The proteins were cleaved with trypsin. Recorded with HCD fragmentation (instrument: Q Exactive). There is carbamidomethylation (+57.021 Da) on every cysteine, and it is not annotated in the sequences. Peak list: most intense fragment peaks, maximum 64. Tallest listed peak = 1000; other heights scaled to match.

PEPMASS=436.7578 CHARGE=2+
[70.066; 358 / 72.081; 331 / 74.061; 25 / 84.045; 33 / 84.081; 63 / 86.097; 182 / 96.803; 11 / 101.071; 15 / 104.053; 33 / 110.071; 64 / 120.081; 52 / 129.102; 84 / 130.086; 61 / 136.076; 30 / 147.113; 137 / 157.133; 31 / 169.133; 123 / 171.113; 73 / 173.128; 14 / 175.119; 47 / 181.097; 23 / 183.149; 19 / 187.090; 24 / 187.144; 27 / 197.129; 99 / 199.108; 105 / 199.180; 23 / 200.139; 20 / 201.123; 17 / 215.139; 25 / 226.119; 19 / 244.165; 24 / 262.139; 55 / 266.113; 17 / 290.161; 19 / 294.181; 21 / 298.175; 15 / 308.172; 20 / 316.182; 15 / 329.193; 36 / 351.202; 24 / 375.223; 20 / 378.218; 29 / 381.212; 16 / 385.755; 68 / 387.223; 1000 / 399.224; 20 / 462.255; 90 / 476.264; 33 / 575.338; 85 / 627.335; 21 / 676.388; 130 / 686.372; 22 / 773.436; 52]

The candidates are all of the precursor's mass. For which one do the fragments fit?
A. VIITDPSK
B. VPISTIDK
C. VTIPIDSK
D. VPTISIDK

D - VPTISIDK.

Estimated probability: 99%
Assignments: P immonium at 70.07, V immonium at 72.08, T immonium at 74.06, K-NH3 immonium at 84.08, L/I immonium at 86.10, y(1)-H2O at 129.10, y(1)-NH3 at 130.09, y(1) at 147.11, a(2) at 169.13, internal-PT-CO at 171.11, internal-IS-CO at 173.13, internal-PT-H2O at 181.10, internal-TI-CO at 187.14, b(2) at 197.13, internal-PT at 199.11, internal-IS at 201.12, internal-TI at 215.14, y(2) at 262.14, b(3) at 298.18, y(3) at 375.22, y(7)-H2O 2+ at 378.22, y(7) 2+ at 387.22, internal-PTIS at 399.22, y(4) at 462.26, y(5) at 575.34, internal-PTISID at 627.34, y(6) at 676.39, y(7) at 773.44